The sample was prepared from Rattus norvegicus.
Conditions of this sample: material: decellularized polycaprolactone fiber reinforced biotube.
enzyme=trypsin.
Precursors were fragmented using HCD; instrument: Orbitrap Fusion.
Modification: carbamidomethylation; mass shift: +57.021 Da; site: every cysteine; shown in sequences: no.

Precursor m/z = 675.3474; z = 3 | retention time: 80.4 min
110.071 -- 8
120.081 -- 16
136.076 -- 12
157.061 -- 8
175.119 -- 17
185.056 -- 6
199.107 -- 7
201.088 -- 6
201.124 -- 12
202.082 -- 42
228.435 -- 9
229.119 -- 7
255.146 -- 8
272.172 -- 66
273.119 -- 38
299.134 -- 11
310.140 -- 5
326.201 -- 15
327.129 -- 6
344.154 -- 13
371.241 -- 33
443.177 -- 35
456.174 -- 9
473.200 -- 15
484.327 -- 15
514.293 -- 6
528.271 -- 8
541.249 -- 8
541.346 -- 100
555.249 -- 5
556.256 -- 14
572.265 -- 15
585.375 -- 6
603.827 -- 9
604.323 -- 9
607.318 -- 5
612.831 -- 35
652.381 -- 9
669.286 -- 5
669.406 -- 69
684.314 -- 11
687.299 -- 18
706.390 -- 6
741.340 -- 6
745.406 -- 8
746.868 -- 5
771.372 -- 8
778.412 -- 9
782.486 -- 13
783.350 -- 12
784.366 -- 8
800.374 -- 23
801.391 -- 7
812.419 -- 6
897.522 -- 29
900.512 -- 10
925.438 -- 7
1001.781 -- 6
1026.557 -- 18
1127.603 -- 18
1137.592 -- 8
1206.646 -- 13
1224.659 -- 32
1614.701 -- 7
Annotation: 175.119: y1 +R; 272.172: y2 +P; 371.241: y3 +V; 484.327: y4 +L; 541.346: y5 +G; 669.406: y6 +Q; 782.486: y7 +L; 897.522: y8 +D; 1026.557: y9 +E; 1127.603: y10 +T; 1224.659: y11 +P; 612.831: y11^2+; 202.082: b2 +SN; 273.119: b3 +A; 344.154: b4 +A; 473.200: b5 +E; 572.265: b6 +V; 687.299: b7 +D; 800.374: b8 +L; 255.146: y2-NH3; 652.381: y6-NH3; 1206.646: y11-H2O; 603.827: y11-H2O^2+; 604.323: y11-NH3^2+; 185.056: b2-NH3; 327.129: b4-NH3; 456.174: b5-NH3; 555.249: b6-NH3; 669.286: b7-H2O; 783.350: b8-NH3; 199.107: PT internal; 201.088: AE internal; 201.124: EV-CO internal; 229.119: EV internal; 443.177: PTED internal
Likeliest peptide: SNAAEVDLPTEDLQGLVPR
Confidence: very high, 99%
Elemental formula: C86H142N24O32
Calculated mass: 2023.0222 Da
Bond coverage: 17 of 18
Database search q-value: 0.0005
Protein match: Coagulation factor XIII A chain (F13a1, A6J7C8)
Species: Rattus norvegicus
Precursor neutral mass: 2023.020 Da
Cleavage: one end was not made by the enzyme
Order not shown by the fragments: S1-N2